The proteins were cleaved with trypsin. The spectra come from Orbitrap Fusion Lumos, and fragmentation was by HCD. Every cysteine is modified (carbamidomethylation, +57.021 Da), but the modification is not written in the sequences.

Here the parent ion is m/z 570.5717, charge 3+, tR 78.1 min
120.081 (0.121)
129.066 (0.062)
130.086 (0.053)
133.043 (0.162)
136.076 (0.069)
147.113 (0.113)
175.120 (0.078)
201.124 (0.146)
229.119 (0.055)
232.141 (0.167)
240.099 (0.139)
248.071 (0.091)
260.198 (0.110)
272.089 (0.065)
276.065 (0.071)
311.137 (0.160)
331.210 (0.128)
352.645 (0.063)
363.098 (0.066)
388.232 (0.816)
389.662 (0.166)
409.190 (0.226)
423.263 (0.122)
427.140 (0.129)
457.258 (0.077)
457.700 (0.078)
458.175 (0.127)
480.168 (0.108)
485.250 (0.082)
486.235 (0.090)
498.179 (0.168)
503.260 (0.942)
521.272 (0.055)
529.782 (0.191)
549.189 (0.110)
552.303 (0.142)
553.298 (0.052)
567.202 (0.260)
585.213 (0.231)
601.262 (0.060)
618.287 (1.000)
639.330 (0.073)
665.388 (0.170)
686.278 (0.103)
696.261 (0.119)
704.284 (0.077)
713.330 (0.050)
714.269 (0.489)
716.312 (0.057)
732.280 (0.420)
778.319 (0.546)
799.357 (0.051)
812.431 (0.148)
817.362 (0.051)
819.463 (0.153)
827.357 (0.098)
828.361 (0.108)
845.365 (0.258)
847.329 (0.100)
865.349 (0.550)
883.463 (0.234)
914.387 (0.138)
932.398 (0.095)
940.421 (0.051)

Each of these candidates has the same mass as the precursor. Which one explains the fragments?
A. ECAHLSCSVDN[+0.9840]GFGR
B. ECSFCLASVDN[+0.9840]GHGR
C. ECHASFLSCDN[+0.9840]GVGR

Choose C, ECHASFLSCDN[+0.9840]GVGR. Matched b and y ions per candidate: 3 for A, 2 for B and 15 for C.

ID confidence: confident
Peak labels:
  175.120 y(1)+
  232.141 y(2)+
  331.210 y(3)+
  388.232 y(4)+
  503.260 y(5)+
  618.287 y(6)+
  778.319 y(7)+
  389.662 y(7)++
  865.349 y(8)+
  427.140 b(3)+
  498.179 b(4)+
  585.213 b(5)+
  732.280 b(6)+
  845.365 b(7)+
  932.398 b(8)+
  486.235 y(5)-NH3+
  601.262 y(6)-NH3+
  480.168 b(4)-H2O+
  567.202 b(5)-H2O+
  714.269 b(6)-H2O+
  827.357 b(7)-H2O+
  914.387 b(8)-H2O+
  457.700 b(8)-H2O++
  704.284 a(6)+
  201.124 int(LS)
  248.071 int(SC)
  276.065 int(CD)
  363.098 int(SCD)
  120.081 imm(F)
  133.043 imm(C(cam))